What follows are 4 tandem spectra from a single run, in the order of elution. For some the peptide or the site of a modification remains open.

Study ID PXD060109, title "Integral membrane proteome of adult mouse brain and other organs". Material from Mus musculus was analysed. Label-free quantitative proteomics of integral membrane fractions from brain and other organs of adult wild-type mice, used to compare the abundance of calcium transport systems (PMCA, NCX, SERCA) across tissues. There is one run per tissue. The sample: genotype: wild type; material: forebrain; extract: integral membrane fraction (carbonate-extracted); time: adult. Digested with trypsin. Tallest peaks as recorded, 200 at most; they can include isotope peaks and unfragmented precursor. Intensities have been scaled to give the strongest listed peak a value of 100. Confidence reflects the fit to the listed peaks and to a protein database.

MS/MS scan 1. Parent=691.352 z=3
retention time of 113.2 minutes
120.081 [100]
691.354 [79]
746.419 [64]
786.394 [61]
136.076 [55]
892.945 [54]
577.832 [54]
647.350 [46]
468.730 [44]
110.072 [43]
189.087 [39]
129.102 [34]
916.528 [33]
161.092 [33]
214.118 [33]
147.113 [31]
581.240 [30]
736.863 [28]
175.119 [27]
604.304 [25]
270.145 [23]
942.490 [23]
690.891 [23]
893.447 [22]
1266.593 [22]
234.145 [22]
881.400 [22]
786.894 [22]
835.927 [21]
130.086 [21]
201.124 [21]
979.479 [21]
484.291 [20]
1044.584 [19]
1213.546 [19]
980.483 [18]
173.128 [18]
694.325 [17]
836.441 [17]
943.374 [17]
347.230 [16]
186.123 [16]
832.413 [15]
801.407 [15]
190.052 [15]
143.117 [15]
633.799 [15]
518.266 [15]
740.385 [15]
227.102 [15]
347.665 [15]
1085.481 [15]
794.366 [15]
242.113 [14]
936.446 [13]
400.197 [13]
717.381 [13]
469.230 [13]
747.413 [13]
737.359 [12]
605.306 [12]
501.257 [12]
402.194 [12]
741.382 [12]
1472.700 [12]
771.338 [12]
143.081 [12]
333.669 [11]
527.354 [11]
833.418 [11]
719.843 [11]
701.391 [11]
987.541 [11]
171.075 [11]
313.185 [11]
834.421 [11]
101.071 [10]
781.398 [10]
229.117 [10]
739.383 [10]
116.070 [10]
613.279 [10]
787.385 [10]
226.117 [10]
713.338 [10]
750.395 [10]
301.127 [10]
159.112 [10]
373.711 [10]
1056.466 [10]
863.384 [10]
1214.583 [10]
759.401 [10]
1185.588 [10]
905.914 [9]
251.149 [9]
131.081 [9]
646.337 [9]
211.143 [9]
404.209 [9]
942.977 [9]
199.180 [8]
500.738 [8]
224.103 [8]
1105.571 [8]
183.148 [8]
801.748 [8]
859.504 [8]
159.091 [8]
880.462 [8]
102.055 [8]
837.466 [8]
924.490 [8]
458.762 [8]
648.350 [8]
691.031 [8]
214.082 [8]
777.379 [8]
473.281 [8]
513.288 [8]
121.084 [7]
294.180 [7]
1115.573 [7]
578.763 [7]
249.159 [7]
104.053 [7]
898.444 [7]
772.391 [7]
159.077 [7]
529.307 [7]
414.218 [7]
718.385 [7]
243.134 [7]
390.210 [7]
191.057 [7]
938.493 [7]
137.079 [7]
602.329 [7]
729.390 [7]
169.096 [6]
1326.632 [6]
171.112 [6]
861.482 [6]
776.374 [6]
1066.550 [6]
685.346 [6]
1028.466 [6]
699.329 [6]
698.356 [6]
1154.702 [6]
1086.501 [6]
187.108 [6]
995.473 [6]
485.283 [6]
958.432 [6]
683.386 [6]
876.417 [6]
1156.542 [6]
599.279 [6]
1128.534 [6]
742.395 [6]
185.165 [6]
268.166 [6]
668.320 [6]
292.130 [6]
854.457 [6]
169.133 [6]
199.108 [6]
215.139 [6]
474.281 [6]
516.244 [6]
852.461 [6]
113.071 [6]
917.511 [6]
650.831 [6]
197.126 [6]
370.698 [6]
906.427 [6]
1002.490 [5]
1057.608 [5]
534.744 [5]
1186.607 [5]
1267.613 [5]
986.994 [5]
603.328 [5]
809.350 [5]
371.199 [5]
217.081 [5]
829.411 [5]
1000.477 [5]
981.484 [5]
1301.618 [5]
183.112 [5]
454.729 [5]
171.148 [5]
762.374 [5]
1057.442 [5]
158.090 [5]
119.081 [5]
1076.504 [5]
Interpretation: TSVNVVGDSFGAGIVYHLSK plus a sodium ion in place of a proton (+21.982 Da), site not determined
Chance of being right: 0.90
Peak labels: 110.072 immonium H | 120.081 immonium F | 121.084 immonium F 13C | 129.102 y1-H2O | 130.086 y1-NH3 | 136.076 immonium Y | 137.079 immonium Y 13C | 143.117 int(GI-CO) | 147.113 y1 | 159.112 int(SV-CO) | 161.092 a2 | 169.096 int(SV-H2O) | 171.075 b2-H2O | 171.112 int(GI) | 173.128 int(LS-CO) | 183.112 int(LS-H2O) | 186.123 int(VN-CO) | 187.108 int(SV) | 189.087 b2 | 201.124 int(LS) | 214.118 int(VN) | 234.145 y2 | 251.149 int(HL) | 270.145 b3-H2O | 292.130 int(SFG) | 301.127 int(YH) | 313.185 int(VNV) | 347.230 y3 | 373.711 y6 2+ | 400.197 int(VYH) | 402.194 b4 | 458.762 y8 2+ | 484.291 y4 | 485.283 y9-H2O 2+ | 501.257 b5 | 647.350 y5 | 648.350 y5 13C | 685.346 p-H2O 3+ | 691.354 p 3+ | 729.390 y6-NH3 | 736.863 y14 2+ | 737.359 y14 2+ 13C | 746.419 y6 | 777.379 y15-H2O 2+ | 786.394 y15 2+ | 786.894 y15 2+ 13C | 794.366 b8 | 835.927 y16 2+ | 859.504 y7 | 863.384 b9-H2O | 881.400 b9 | 892.945 y17 2+ | 893.447 y17 2+ 13C | 916.528 y8 | 942.490 y18 2+ | 1000.477 a10 | 1028.466 b10 | 1044.584 y10 | 1085.481 b11 | 1128.534 a12 | 1156.542 b12 | 1213.546 b13 | 1326.632 b14 | 1472.700 y14

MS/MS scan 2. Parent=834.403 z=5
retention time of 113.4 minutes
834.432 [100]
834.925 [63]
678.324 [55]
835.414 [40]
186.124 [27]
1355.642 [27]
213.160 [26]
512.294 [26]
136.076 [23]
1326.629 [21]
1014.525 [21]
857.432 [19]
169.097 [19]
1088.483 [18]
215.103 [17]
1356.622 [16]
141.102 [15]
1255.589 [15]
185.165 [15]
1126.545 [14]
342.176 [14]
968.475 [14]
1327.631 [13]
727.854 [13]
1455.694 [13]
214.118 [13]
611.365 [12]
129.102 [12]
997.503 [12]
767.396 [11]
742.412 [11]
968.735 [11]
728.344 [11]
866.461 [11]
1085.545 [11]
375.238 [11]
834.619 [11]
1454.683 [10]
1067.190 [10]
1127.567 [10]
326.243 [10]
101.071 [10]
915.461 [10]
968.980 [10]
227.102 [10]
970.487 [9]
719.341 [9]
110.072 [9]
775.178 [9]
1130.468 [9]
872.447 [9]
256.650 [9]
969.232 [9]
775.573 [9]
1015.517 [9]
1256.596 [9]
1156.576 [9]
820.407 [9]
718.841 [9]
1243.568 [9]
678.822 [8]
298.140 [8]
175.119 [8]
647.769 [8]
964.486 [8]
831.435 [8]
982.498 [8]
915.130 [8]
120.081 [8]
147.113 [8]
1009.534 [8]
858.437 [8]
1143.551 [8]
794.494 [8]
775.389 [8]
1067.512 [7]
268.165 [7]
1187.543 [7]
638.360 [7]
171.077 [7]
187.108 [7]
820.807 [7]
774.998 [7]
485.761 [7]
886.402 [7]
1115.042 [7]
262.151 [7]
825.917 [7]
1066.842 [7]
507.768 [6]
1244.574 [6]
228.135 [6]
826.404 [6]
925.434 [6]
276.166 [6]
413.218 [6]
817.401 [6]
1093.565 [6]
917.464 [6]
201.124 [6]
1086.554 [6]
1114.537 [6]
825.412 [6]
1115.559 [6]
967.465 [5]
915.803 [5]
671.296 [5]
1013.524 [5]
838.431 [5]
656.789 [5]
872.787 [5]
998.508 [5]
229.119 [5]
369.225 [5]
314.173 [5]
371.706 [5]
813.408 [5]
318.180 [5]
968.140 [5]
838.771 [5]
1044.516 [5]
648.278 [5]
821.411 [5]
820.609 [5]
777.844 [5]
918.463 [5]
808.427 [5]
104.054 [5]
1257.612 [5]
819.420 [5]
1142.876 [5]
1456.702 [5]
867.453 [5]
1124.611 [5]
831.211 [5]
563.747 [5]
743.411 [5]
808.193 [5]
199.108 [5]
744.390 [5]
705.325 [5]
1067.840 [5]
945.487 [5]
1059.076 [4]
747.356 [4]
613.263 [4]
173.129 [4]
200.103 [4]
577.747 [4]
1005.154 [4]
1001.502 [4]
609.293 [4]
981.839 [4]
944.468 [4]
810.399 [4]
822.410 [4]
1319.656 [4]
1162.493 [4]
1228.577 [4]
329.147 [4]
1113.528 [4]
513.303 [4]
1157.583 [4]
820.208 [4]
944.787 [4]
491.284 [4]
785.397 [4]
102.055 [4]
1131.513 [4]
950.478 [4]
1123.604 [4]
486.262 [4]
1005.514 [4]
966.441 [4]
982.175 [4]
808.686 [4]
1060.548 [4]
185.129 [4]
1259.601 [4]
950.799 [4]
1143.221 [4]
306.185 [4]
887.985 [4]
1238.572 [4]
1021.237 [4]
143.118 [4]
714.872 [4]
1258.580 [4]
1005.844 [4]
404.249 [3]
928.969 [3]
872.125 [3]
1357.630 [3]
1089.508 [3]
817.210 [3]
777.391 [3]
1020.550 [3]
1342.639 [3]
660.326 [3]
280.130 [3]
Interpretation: APEPNN(+0.98)HTEYASIETGKVPRPEDTLTYADLDMVHLSR
Chance of being right: 0.35
Not ruled out: APEPN(+0.98)NHTEYASIETGKVPRPEDTLTYADLDMVHLSR (confidence 0.35)
Peak labels, assuming the first: 102.055 immonium E | 104.054 immonium M | 110.072 immonium H | 136.076 immonium Y | 141.102 a2 | 169.097 b2 | 175.119 y1 | 256.650 y4 2+ | 262.151 y2 | 280.130 b3-H2O | 298.140 b3 | 306.185 y5 2+ | 371.706 y6 2+ | 375.238 y3 | 485.761 y8 2+ | 486.262 y8 2+ 13C | 512.294 y4 | 577.747 b10 2+ | 611.365 y5 | 613.263 b11 2+ | 647.769 b12-H2O 2+ | 660.326 y11 2+ | 742.412 y6 | 743.411 y6 13C | 767.396 y13 2+ | 777.844 b14 2+ | 819.420 y21 3+ | 838.431 y22 3+ | 838.771 y22 3+ 13C | 857.432 y7 | 858.437 y7 13C | 872.125 y23 3+ | 915.130 y24 3+ | 915.461 y24 3+ 13C | 915.803 y24 3+ 13C2 | 981.839 y26 3+ | 982.175 y26 3+ 13C | 1005.514 y27 3+ | 1005.844 y27 3+ 13C | 1066.842 b29 3+ | 1085.545 y9 | 1086.554 y9 13C | 1142.876 b31 3+ | 1156.576 y10 | 1157.583 y10 13C | 1258.580 b23-H2O 2+ | 1319.656 y11

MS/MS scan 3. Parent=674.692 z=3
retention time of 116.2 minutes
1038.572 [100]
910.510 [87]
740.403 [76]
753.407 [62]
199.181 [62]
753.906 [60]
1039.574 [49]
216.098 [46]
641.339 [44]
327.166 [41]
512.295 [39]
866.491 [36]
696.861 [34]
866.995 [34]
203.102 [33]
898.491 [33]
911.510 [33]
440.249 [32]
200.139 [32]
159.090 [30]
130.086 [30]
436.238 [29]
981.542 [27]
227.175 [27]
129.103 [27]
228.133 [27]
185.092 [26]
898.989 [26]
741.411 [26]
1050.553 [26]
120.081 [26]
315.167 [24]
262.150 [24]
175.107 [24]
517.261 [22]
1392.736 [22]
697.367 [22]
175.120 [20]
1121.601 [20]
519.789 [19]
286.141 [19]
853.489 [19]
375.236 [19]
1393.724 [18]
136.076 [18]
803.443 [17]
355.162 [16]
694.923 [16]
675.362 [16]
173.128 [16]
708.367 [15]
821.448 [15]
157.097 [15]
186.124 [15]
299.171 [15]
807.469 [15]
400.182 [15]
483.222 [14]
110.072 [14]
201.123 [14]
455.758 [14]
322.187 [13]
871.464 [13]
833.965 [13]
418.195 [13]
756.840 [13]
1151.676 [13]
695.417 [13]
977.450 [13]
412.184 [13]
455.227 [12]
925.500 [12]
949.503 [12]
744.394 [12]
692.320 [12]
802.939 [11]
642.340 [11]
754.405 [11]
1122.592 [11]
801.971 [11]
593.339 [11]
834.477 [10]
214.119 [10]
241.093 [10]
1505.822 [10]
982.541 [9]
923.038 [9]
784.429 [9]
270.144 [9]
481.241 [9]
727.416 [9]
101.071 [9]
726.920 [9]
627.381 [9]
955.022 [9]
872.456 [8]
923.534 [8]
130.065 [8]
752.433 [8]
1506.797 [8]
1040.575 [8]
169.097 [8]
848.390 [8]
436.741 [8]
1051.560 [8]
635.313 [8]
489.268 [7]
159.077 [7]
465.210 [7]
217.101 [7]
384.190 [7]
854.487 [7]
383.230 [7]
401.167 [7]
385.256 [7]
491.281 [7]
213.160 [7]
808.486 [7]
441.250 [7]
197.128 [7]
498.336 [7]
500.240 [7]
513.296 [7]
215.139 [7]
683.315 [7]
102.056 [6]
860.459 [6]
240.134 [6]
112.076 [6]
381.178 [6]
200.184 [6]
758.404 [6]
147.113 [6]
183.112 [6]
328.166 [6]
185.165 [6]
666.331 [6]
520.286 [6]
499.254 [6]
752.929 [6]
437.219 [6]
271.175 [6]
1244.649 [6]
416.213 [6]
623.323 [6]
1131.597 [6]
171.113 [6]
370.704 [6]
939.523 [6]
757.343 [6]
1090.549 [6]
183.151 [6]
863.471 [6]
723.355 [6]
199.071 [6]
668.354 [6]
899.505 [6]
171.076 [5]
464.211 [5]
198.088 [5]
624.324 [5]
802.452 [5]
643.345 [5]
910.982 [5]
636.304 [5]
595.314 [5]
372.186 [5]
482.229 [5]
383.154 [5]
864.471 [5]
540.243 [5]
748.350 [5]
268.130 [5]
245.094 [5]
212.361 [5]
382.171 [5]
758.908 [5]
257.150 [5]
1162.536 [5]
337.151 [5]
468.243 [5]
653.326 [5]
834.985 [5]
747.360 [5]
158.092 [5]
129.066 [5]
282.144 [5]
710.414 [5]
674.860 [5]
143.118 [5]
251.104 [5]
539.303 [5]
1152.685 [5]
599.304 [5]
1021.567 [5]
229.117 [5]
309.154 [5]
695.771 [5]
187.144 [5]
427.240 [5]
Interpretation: TTTNVLGD(-18.01)SLGAGIVEHLSR
Chance of being right: 0.55
Not ruled out: TTTNVLGDS(-18.01)LGAGIVEHLSR (confidence 0.30)
Protein: Excitatory amino acid transporter 1 (Slc1a3, P56564)
Peak labels, assuming the first: 101.071 int(GA-CO) | 102.056 immonium E | 110.072 immonium H | 129.066 int(GA) | 143.118 int(LG-CO) | 158.092 y1-NH3 | 171.113 int(LG) | 173.128 int(SL-CO) | 175.107 a2 | 175.120 y1 | 183.112 int(SL-H2O) | 185.092 b2-H2O | 185.165 int(VL-CO) | 186.124 int(NV-CO) | 198.088 int(TN-H2O) | 201.123 int(SL) | 203.102 b2 | 213.160 int(VL) | 214.119 int(NV) | 216.098 int(TN) | 217.101 int(TN) 13C | 229.117 int(VE) | 262.150 y2 | 268.130 int(LGD(-18.01)) | 286.141 b3-H2O | 299.171 int(LGAG) | 315.167 int(TNV) | 355.162 int(LGD(-18.01)S) | 370.704 y6 2+ | 375.236 y3 | 400.182 b4-H2O | 401.167 b4-NH3 | 416.213 int(TTNV) | 418.195 b4 | 455.758 y8 2+ | 489.268 a5 | 491.281 y9 2+ | 499.254 b5-H2O | 500.240 b5-NH3 | 512.295 y4 | 513.296 y4 13C | 517.261 b5 | 519.789 y10 2+ | 520.286 y10 2+ 13C | 623.323 y5-H2O | 641.339 y5 | 642.340 y5 13C | 643.345 y5 13C2 | 668.354 y13 2+ | 696.861 y14 2+ | 697.367 y14 2+ 13C | 740.403 y6 | 741.411 y6 13C | 744.394 y15-H2O 2+ | 753.407 y15 2+ | 753.906 y15 2+ 13C | 754.405 y15 2+ 13C2 | 802.939 y16 2+ | 803.443 y16 2+ 13C | 853.489 y7 | 854.487 y7 13C | 872.456 b18-NH3 2+ | 910.510 y8 | 911.510 y8 13C | 981.542 y9 | 982.541 y9 13C | 1038.572 y10 | 1039.574 y10 13C | 1040.575 y10 13C2 | 1392.736 y14 | 1505.822 y15

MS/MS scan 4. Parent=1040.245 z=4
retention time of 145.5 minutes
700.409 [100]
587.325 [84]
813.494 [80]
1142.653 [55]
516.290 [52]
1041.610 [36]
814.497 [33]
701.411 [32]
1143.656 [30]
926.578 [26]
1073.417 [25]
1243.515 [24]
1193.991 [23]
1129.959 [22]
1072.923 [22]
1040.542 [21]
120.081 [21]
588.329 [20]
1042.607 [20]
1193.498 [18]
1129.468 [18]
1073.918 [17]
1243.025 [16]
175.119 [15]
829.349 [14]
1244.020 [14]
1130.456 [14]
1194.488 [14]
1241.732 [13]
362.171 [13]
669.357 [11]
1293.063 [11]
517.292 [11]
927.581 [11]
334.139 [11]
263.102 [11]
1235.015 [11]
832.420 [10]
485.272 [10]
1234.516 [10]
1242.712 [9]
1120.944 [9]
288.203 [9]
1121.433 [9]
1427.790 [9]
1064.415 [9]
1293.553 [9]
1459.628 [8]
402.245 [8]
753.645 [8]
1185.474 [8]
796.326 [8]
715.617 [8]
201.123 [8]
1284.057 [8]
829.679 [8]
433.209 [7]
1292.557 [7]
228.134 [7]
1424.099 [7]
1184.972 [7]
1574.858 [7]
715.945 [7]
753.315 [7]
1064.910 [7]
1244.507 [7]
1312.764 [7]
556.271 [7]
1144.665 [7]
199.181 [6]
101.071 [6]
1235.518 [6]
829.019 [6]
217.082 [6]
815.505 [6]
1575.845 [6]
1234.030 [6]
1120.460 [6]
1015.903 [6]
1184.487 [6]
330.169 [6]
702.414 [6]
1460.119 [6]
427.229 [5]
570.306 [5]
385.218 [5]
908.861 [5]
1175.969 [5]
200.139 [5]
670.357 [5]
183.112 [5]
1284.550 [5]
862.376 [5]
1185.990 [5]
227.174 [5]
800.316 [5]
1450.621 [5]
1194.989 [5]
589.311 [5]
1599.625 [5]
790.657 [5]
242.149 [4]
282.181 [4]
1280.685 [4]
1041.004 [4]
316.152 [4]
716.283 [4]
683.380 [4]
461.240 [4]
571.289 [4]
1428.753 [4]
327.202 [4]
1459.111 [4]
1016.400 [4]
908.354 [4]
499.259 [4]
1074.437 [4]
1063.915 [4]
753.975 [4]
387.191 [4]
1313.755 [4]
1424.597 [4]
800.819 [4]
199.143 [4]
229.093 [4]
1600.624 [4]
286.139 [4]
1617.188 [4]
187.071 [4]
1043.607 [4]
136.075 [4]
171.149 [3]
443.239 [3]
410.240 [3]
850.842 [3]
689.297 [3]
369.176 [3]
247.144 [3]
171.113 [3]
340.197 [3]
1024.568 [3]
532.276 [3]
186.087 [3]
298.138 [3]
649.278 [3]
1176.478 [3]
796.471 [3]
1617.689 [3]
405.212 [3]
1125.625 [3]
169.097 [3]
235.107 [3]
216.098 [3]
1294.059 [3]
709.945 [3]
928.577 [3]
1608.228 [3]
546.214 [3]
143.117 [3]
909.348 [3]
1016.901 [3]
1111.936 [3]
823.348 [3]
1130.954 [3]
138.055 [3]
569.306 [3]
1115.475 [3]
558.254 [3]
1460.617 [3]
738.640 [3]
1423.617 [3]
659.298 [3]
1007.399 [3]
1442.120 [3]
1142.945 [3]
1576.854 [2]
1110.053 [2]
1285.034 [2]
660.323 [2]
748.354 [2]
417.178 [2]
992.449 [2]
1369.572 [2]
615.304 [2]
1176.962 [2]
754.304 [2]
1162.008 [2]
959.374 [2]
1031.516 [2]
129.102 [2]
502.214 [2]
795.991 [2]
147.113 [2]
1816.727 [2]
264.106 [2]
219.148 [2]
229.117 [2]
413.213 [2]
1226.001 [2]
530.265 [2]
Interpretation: SPNKEIYC(+57.02)HM(+15.99)TC(+47.98)ATDTNNIQVVFDAVTDIIIANNLR
Chance of being right: 0.85
Theoretical neutral mass: 4156.9504 Da | Backbone bonds with an ion: 27 of 35 | Protein: Guanine nucleotide-binding protein G(o) subunit alpha (Gnao1, P18872)
Peak labels: 101.071 immonium Q | 120.081 immonium F | 136.075 immonium Y | 143.117 int(AV-CO) | 171.113 int(AV) | 171.149 int(VV-CO) | 175.119 y1 | 183.112 int(VT-H2O) | 186.087 int(AN) | 187.071 int(DA) | 199.143 int(VV) | 199.181 int(II-CO) | 200.139 int(NI-CO) | 201.123 int(VT) | 216.098 int(TN) | 217.082 int(TD) | 219.148 int(VF-CO) | 227.174 int(II) | 228.134 int(NI) | 229.093 int(NN) | 229.117 int(DI) | 235.107 int(FD-CO) | 242.149 int(IQ) | 247.144 int(VF) | 263.102 int(FD) | 264.106 int(FD) 13C | 286.139 int(DAV) | 288.203 y2 | 298.138 int(VTD-H2O) | 316.152 int(VTD) | 327.202 int(QVV) | 330.169 int(TDI) | 334.139 int(FDA) | 340.197 int(PNK) | 362.171 int(VFD) | 385.218 y3-NH3 | 387.191 int(DAVT) | 402.245 y3 | 413.213 int(IANN) | 427.229 b4 | 433.209 int(VFDA) | 461.240 int(VVFD) | 485.272 int(NKEI) | 499.259 y4-NH3 | 516.290 y4 | 517.292 y4 13C | 556.271 b5 | 570.306 y5-NH3 | 587.325 y5 | 588.329 y5 13C | 669.357 b6 | 670.357 b6 13C | 683.380 y6-NH3 | 689.297 b11 2+ | 700.409 y6 | 701.411 y6 13C | 702.414 y6 13C2 | 715.617 b18 3+ | 715.945 b18 3+ 13C | 716.283 b18 3+ 13C2 | 753.315 b19 3+ | 753.645 b19 3+ 13C | 753.975 b19 3+ 13C2 | 754.304 b19 3+ 13C3 | 795.991 b20 3+ | 796.471 y7-NH3 | 800.316 b13 2+ | 800.819 b13 2+ 13C | 813.494 y7 | 814.497 y7 13C | 815.505 y7 13C2 | 829.019 b21 3+ | 829.349 b21 3+ 13C | 829.679 b21 3+ 13C2 | 832.420 b7 | 850.842 b14 2+ | 908.354 b15 2+ | 908.861 b15 2+ 13C | 926.578 y8 | 927.581 y8 13C | 928.577 y8 13C2 | 992.449 b8 | 1015.903 b17 2+ | 1016.400 b17 2+ 13C | 1016.901 b17 2+ 13C2 | 1024.568 y9-NH3 | 1063.915 b18-H2O 2+ | 1064.415 b18-NH3 2+ | 1064.910 b18-NH3 2+ 13C | 1072.923 b18 2+ | 1073.417 b18 2+ 13C | 1073.918 b18 2+ 13C2 | 1120.460 b19-H2O 2+ | 1120.944 b19-NH3 2+ | 1125.625 y10-NH3 | 1129.468 b19 2+ | 1142.653 y10 | 1143.656 y10 13C | 1144.665 y10 13C2 | 1184.487 b20-H2O 2+ | 1184.972 b20-NH3 2+ | 1185.474 b20-NH3 2+ 13C | 1193.498 b20 2+ | 1193.991 b20 2+ 13C | 1194.488 b20 2+ 13C2 | 1194.989 b20 2+ 13C3 | 1234.030 b21-H2O 2+ | 1234.516 b21-NH3 2+ | 1235.015 b21-NH3 2+ 13C | 1235.518 b21-NH3 2+ 13C2 | 1241.732 y11 | 1243.025 b21 2+ | 1284.057 b22-NH3 2+ | 1284.550 b22-NH3 2+ 13C | 1292.557 b22 2+ | 1293.063 b22 2+ 13C | 1312.764 y12 | 1423.617 b24 2+ | 1427.790 y13 | 1450.621 b25-NH3 2+ | 1459.111 b25 2+ | 1574.858 y14 | 1599.625 b13 | 1600.624 b13 13C